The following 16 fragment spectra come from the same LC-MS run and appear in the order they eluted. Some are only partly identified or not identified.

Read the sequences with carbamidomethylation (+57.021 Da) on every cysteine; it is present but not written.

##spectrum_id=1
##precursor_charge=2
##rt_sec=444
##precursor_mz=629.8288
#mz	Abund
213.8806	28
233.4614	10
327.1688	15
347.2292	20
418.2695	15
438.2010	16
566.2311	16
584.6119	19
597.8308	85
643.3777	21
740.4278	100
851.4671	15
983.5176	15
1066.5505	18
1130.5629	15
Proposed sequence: KM[+15.9949]DQPPQAK[+72.0211]K [moderate]
Annotation: y_2 at 347.23; y_3 at 418.27; y_5 at 643.38; y_6 at 740.43; y_8 at 983.52; y_9 at 1130.56; y_7-NH3 at 851.47; y_9-CH4SO at 1066.55; b_3-CH4SO at 327.17; prec-CH4SO 2+ at 597.83; int. DQPP at 438.20

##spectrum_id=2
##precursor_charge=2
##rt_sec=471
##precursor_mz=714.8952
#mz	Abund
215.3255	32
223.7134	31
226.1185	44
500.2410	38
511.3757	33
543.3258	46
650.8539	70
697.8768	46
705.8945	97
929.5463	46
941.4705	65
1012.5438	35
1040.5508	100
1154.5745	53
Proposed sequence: EVDRPGSK[+72.0211]VNKK [weak]
Annotation: y_8 at 929.55; y_9 2+ at 543.33; b_4 at 500.24; b_8 at 941.47; b_9 at 1040.55; b_10 at 1154.57; a_9 at 1012.54; prec-H2O 2+ at 705.89

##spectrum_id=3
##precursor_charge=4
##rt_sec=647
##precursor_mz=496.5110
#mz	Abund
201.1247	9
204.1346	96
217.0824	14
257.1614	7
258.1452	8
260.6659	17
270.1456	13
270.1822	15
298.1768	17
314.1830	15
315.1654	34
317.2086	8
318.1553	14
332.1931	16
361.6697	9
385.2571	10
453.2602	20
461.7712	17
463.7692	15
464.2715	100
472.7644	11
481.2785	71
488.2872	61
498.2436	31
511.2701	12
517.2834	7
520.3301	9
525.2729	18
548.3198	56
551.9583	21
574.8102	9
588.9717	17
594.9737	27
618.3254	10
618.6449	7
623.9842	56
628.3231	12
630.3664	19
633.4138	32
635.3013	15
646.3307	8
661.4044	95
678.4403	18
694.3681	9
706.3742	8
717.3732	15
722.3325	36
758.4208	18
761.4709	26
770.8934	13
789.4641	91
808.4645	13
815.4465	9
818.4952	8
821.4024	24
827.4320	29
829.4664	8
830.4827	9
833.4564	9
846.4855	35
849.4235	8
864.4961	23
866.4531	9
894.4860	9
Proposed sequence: LSELERPHK[+72.0211]VSHGHER [moderate]
Annotation: y_4 at 498.24; y_5 at 635.30; y_5 2+ at 318.16; y_6 at 722.33; y_6 2+ at 361.67; y_7 at 821.40; y_8 2+ at 511.27; y_10 2+ at 628.32; y_11 2+ at 706.37; y_12 2+ at 770.89; y_13 2+ at 827.43; y_13 3+ at 551.96; y_14 3+ at 594.97; y_15 3+ at 623.98; b_2 at 201.12

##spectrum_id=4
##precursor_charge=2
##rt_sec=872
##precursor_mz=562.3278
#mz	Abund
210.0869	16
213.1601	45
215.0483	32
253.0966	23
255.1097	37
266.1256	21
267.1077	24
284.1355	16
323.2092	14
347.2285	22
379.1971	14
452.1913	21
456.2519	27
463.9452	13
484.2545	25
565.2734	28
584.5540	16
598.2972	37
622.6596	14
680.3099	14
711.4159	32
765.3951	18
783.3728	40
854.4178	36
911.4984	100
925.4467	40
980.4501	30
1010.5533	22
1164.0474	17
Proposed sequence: IVAENHLK[+72.0211]K [strong]
Annotation: y_2 at 347.23; y_5 at 711.42; y_7 at 911.50; y_7 2+ at 456.25; y_8 at 1010.55; b_2 at 213.16; int. AENH at 452.19

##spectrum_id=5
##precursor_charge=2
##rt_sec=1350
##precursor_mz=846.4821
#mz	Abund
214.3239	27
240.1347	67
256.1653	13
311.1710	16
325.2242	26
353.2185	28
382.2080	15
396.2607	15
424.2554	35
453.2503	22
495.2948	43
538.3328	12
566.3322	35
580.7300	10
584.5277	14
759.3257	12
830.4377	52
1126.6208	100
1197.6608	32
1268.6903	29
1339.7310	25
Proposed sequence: PAALAAAPAKPGGAGGSK[+72.0211]K [weak]
Annotation: y_9 at 830.44; y_12 at 1126.62; y_13 at 1197.66; y_14 at 1268.69; y_15 at 1339.73; b_3 at 240.13; b_4 at 353.22; b_5 at 424.26; b_6 at 495.29; b_7 at 566.33; a_4 at 325.22; a_5 at 396.26; a_7 at 538.33; int. AAL at 256.17; int. AAAP at 311.17

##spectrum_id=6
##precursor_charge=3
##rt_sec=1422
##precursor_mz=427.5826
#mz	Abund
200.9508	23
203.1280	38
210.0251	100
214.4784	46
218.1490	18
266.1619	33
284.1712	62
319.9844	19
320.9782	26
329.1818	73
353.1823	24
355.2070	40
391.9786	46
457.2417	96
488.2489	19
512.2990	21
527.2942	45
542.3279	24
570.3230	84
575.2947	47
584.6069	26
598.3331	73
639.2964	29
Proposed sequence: K[+72.0211]QQLLATAAHK [strong]
Annotation: y_2 at 284.17; y_3 at 355.21; y_5 at 527.29; y_6 at 598.33; b_2 at 329.18; b_3 at 457.24; b_4 at 570.32; y_2-H2O at 266.16; a_4 at 542.33

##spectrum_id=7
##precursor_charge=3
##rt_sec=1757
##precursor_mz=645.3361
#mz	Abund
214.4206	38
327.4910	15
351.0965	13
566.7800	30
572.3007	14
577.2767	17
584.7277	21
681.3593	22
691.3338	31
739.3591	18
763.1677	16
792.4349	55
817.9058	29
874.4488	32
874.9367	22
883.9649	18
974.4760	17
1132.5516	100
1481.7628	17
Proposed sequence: SVLGTDTKPGSK[+72.0211]AGSSVDR [very weak]
Annotation: y_7 at 691.33; y_11 at 1132.55; y_11 2+ at 566.78; y_13 2+ at 681.36; y_16 2+ at 817.91; y_17 2+ at 874.45

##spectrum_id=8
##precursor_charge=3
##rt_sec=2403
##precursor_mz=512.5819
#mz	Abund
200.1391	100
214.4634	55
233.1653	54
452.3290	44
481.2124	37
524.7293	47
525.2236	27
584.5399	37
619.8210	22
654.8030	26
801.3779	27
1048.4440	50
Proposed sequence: NLFISCK[+72.0211]SSHDR [weak]
Annotation: y_6 at 801.38; y_7 2+ at 481.21; y_8 at 1048.44; y_8 2+ at 524.73; y_10 2+ at 654.80; a_2 at 200.14

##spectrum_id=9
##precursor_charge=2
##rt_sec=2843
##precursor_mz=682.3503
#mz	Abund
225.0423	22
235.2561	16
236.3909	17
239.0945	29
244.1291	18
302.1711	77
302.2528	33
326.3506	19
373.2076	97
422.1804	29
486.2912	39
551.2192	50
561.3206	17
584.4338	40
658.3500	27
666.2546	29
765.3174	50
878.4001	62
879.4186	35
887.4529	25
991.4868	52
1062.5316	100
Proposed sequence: TK[+72.0211]ALIVDESCR [strong]
Annotation: y_3 at 422.18; y_4 at 551.22; y_5 at 666.25; y_6 at 765.32; y_7 at 878.40; y_8 at 991.49; y_9 at 1062.53; b_2 at 302.17; b_3 at 373.21; b_4 at 486.29

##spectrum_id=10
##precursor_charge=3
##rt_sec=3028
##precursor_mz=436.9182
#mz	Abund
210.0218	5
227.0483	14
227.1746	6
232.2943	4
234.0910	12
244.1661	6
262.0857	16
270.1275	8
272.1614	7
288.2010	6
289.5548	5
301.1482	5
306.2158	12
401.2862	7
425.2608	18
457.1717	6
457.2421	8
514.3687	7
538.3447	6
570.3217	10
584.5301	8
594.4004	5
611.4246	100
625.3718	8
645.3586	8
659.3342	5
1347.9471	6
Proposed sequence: K[+72.0211]AANLNSIIHR [strong]
Annotation: y_3 at 425.26; y_4 at 538.34; y_5 at 625.37; b_2 at 272.16; b_4 at 457.24; b_5 at 570.32; a_2 at 244.17

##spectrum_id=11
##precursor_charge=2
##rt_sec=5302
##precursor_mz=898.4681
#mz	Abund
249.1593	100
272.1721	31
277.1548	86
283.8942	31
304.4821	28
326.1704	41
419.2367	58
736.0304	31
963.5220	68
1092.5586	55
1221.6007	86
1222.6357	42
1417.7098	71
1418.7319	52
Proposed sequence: IYTPVEESSIGK[+72.0211]FPR picked at isotope +1 [strong]
Annotation: y_2 at 272.17; y_3 at 419.24; y_8 at 963.52; y_9 at 1092.56; y_10 at 1221.60; y_12 at 1417.71; b_2 at 277.15; a_2 at 249.16; int. PVE at 326.17

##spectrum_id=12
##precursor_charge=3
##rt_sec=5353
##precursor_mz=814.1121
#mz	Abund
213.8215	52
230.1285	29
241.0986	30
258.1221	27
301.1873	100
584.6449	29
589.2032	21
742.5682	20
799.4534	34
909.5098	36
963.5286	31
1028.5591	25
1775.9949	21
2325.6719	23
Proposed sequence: WAQGAGAK[+72.0211]GYLGAVKPLAGAAGAPGK picked at isotope +1 [very weak]; WAQGAGAKGYLGAVK[+72.0211]PLAGAAGAPGK picked at isotope +1 [very weak]
Same sequence; the site is what is uncertain.
Annotation under the best match: y_3 at 301.19; y_11 at 909.51; y_18 2+ at 799.45; y_21 2+ at 963.53; b_2 at 258.12; a_2 at 230.13

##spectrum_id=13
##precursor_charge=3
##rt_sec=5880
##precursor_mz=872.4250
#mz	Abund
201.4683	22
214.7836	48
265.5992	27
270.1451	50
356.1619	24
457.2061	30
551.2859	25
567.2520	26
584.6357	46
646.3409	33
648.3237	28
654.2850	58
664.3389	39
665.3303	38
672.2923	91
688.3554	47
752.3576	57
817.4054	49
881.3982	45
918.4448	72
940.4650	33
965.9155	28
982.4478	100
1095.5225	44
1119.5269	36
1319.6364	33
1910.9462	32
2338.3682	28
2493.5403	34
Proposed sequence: SPGNTSQPPAFFSK[+72.0211]LTESNSAM[+15.9949]VK picked at isotope +2 [weak]
Annotation: y_5 at 551.29; y_6 at 665.33; y_7 at 752.36; y_8 at 881.40; y_9 at 982.45; y_10 at 1095.52; y_11 2+ at 648.32; b_4 at 356.16; b_5 at 457.21; b_7 at 672.29; y_7-CH4SO at 688.36; y_8-CH4SO at 817.41; y_9-CH4SO at 918.44; b_7-H2O at 654.29

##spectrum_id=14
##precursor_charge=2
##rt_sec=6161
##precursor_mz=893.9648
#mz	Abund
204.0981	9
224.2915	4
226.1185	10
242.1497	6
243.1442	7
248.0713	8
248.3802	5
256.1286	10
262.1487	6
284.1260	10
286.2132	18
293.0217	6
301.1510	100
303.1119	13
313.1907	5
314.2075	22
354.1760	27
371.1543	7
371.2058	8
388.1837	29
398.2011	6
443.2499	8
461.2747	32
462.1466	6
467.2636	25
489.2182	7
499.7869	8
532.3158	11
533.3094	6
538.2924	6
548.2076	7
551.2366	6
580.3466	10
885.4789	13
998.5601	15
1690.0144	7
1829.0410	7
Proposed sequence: K[+72.0211]LFAPQQILQCSPAN [moderate]
Annotation: y_2 at 204.10; y_3 at 301.15; y_4 at 388.18; y_5 at 548.21; b_2 at 314.21; b_3 at 461.27; b_4 at 532.32; b_7 at 885.48; b_7 2+ at 443.25; b_8 at 998.56; b_8 2+ at 499.79; y_3-NH3 at 284.13; y_4-NH3 at 371.15; a_2 at 286.21; int. PQ at 226.12; int. QI at 242.15; int. CS at 248.07; int. SPA at 256.13; int. PQQ at 354.18; int. PQQI at 467.26; int. PQQIL at 580.35

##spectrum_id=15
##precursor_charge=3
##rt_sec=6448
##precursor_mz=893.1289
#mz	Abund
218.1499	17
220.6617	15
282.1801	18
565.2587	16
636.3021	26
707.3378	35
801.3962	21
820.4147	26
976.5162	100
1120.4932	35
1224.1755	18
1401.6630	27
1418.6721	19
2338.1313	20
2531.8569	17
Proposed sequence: ETPHSPGVEDAPIAK[+72.0211]VGVLAASMEAK picked at isotope +1 [weak]
Annotation: y_2 at 218.15; y_5 at 565.26; y_6 at 636.30; y_7 at 707.34; y_8 at 820.41; y_10 at 976.52; b_11 at 1120.49; b_14 at 1401.66; b_15 2+ at 801.40; int. API at 282.18

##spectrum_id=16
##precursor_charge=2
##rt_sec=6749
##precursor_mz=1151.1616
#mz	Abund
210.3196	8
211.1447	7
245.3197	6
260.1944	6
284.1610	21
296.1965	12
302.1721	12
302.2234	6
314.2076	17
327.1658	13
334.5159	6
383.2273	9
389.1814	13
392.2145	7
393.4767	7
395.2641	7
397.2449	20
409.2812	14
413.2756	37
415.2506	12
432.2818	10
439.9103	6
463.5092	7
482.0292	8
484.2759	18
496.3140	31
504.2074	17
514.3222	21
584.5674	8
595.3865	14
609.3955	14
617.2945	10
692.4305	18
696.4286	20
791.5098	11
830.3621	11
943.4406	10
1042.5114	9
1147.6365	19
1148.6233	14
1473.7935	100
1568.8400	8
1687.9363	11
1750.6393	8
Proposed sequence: VIK[+72.0211]TVTIPTQPYQDIVTALK picked at isotope +1 [weak]
Annotation: y_2 at 260.19; y_4 at 432.28; y_10 at 1147.64; y_13 at 1473.79; y_15 at 1687.94; b_3 at 413.28; b_4 at 514.32; y_3-NH3 at 314.21; y_4-NH3 at 415.25; b_3-H2O at 395.26; b_4-H2O at 496.31; b_5-H2O at 595.39; b_6-H2O at 696.43; int. IP at 211.14; int. K[+72.0211]T-H2O at 284.16; int. K[+72.0211]T at 302.17; int. PTQ at 327.17; int. QPY at 389.18; int. PYQD at 504.21; int. PYQDI at 617.29

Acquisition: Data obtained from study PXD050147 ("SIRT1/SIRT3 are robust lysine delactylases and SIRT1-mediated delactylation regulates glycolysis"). Biological source: Homo sapiens. Sample details: strain: HepG2; material: cells; health: hepatoblastoma; genotype: SIRT1 knockout; extract: lysine lactylation peptide enrichment (pan anti-Kla). Proteolysis: trypsin. Recorded with HCD fragmentation (instrument: Q Exactive HF).